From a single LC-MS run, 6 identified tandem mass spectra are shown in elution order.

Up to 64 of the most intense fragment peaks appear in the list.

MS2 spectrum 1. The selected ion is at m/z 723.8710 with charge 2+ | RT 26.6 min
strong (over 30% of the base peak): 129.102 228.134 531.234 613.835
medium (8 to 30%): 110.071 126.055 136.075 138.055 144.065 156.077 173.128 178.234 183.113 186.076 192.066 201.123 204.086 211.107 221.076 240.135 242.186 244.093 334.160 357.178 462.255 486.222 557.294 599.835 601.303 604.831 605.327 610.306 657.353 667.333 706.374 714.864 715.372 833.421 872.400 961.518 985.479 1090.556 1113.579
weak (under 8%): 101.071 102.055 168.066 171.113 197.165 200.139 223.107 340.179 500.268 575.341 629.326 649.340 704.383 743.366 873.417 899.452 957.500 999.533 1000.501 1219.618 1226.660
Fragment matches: y2 +SD at 221.076, y3 +L at 334.160, y4 +K at 462.255, y5 +L at 575.341, y6 +E at 704.383, y7 +E at 833.421, y8 +K at 961.518, y9 +E at 1090.556, y10 +E at 1219.618, y10++ at 610.306, y11++ +N at 667.333, b2 +LN at 228.134, b3 +E at 357.178, b4 +E at 486.222, b6 +KE at 743.366, b7 +E at 872.400, b8 +L at 985.479, b9 +K at 1113.579, b9++ at 557.294, b10 +L at 1226.660, b10++ at 613.835, b11++ +S at 657.353, y10-H2O++ at 601.303, b2-NH3 at 211.107, b10-H2O++ at 604.831, b10-NH3++ at 605.327, a2 at 200.139, precursor-H2O++ at 714.864, int LS-CO at 173.128, int LS-H2O at 183.113, int LS at 201.123, int LK at 242.186, int NE at 244.093, int KEEL at 500.268, imm(E) at 102.055, precursor-H2O++ isotope at 715.372
ID: LNEEKEELKLSD, probability 99%
Modified residues: none; Calculated mass: 1445.7250 Da

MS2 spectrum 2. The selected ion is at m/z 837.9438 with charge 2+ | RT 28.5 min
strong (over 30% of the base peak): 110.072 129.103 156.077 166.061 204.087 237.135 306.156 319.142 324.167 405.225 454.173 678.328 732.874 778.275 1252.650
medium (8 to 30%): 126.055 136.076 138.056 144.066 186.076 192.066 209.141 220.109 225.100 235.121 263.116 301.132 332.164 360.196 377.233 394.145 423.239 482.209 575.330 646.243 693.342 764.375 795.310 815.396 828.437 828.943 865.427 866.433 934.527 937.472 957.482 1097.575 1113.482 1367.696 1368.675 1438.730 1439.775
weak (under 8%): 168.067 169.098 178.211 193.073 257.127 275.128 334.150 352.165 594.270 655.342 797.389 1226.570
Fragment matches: y1 +H at 156.077, y2 +Y at 319.142, y3 +Y at 482.209, y5 +PV at 678.328, y6 +H at 815.396, y11 at 1252.650, b2 +VH at 237.135, b3 +S at 324.167, b4 +V at 423.239, y2-H2O at 301.132, b3-H2O at 306.156, b4-H2O at 405.225, a2 at 209.141, precursor-H2O++ at 828.943, int HS at 225.100, int HP at 235.121, int PVVAAH at 575.330, imm(H) at 110.072, imm(Y) at 136.076
ID: VHSVPVVAAHPVYYH, probability 99%
Modified residues: none; Calculated mass: 1673.8678 Da

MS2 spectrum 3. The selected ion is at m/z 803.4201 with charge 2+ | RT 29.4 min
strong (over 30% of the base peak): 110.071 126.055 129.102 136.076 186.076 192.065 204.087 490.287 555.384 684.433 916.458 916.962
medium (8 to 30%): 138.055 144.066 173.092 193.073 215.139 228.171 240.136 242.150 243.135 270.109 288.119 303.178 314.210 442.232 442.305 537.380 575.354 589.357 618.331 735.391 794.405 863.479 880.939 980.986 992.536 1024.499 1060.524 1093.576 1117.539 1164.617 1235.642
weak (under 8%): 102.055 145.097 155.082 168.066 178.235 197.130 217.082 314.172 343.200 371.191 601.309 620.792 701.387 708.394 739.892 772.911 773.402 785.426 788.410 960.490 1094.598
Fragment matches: y7 at 735.391, y8 +K at 863.479, y9 +E at 992.536, y10 +T at 1093.576, y11 +A at 1164.617, y12 +A at 1235.642, y12++ at 618.331, b3 +GAL at 242.150, b4 +E at 371.191, b5 +A at 442.232, b12++ at 601.309, a4 at 343.200, imm(E) at 102.055
ID: GALEAATEKSKDLSSV, probability 90%
Modified residues: none; Calculated mass: 1604.8257 Da

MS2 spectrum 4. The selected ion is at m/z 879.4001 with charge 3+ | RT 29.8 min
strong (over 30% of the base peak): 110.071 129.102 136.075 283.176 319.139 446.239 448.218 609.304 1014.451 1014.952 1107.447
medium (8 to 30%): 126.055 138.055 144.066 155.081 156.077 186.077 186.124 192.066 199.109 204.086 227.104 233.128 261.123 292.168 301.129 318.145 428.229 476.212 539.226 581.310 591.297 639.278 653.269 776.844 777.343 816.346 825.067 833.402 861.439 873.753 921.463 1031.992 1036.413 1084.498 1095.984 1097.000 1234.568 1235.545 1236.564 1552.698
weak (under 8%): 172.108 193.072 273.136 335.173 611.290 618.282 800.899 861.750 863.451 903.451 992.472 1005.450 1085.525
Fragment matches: y2 +HY at 319.139, y4 +GY at 539.226, y5 +N at 653.269, y6 +Y at 816.346, y8 +GY at 1036.413, y9 +A at 1107.447, y10 +K at 1235.545, y10++ at 618.282, y13 +PGY at 1552.698, y13++ at 776.844, y18++ at 1014.451, y19++ +Y at 1095.984, b2 +YP at 261.123, b3 +G at 318.145, b4 +K at 446.239, b5 +Y at 609.304, b9 at 921.463, b10 +Y at 1084.498, b15++ at 800.899, b18++ +GYY at 992.472, y2-H2O at 301.129, y18-H2O++ at 1005.450, b4-H2O at 428.229, b5-H2O at 591.297, b9-H2O at 903.451, b12-NH3++ at 611.290, a2 at 233.128, a5 at 581.310, int PG at 155.081, int GK at 186.124, int PGK at 283.176, int KY at 292.168, int PGTGY at 476.212, imm(H) at 110.071, imm(Y) at 136.075, y13++ isotope at 777.343, y18++ isotope at 1014.952
ID: YPGKYPGTGYPGYKAGYYNGYHY, probability 99%
Modified residues: none; Calculated mass: 2635.1808 Da

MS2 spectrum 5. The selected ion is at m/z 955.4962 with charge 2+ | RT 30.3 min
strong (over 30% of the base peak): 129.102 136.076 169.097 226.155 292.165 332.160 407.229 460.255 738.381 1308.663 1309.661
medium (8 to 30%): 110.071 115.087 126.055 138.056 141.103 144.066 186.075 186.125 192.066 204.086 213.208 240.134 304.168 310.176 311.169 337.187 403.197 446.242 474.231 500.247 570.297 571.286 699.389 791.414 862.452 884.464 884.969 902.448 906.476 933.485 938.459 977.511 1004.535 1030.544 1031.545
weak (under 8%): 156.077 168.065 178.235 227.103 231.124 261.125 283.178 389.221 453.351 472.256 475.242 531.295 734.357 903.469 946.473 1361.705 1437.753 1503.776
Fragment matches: y2 +KY at 310.176, y3 +P at 407.229, y4 +Y at 570.297, y6 +PA at 738.381, y8 +PA at 906.476, y9 +A at 977.511, y12 +PAY at 1308.663, y16++ at 884.464, b3 +AAP at 240.134, b4 +A at 311.169, b5 +Y at 474.231, b7 +KP at 699.389, b9 +AY at 933.485, b10 +A at 1004.535, b15 at 1503.776, y2-H2O at 292.165, y3-H2O at 389.221, a2 at 115.087, a4 at 283.178, a5 at 446.242, precursor-H2O++ at 946.473, int PAY at 332.160, int APAP at 337.187, int APAY at 403.197, int PAYK at 460.255, int PAYAPA at 571.286, imm(Y) at 136.076, y16++ isotope at 884.969, y12 isotope at 1309.661
ID: AAPAYKPAYAPAPAYPKY, probability 99%
Modified residues: none; Calculated mass: 1908.9774 Da

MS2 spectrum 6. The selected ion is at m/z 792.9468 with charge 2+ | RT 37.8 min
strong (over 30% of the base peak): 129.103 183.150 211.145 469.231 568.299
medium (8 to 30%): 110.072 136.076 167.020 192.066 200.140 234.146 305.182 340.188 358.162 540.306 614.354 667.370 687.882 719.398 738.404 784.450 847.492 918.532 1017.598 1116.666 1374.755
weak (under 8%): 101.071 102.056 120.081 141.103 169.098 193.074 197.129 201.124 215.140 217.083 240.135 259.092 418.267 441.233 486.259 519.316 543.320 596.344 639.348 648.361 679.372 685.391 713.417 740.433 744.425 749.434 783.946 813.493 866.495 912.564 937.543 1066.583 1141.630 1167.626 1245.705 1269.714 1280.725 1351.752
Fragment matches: y2 +KS at 234.146, y3 +A at 305.182, y4 +L at 418.267, y5 +T at 519.316, y6 +E at 648.361, y7 +A at 719.398, y8 +K at 847.492, y9 +A at 918.532, y10 +V at 1017.598, y11 +V at 1116.666, y12 +E at 1245.705, y13 +E at 1374.755, y13++ at 687.882, y14++ +I at 744.425, b2 +PI at 211.145, b3 +E at 340.188, b4 +E at 469.231, b5 +V at 568.299, b6 +V at 667.370, b7 +A at 738.404, b8 +K at 866.495, b9 +A at 937.543, b10 +E at 1066.583, b11 +T at 1167.626, b12 +L at 1280.725, b13 +A at 1351.752, b14++ +K at 740.433, y12-H2O++ at 614.354, y13-NH3++ at 679.372, a2 at 183.150, a4 at 441.233, a5 at 540.306, precursor-H2O++ at 783.946, int TL-H2O at 197.129, int AK at 200.140, int TL at 215.140, int EE at 259.092, int EEV at 358.162, imm(E) at 102.056, precursor-H2O++ isotope at 784.450
ID: PIEEVVAKAETLAKS, probability 99%
Modified residues: none; Calculated mass: 1583.8770 Da

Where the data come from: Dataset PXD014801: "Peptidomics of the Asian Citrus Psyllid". Material from Diaphorina citri was analysed. The peptides were not produced by a protease digestion step. These spectra were measured on Orbitrap Fusion Lumos.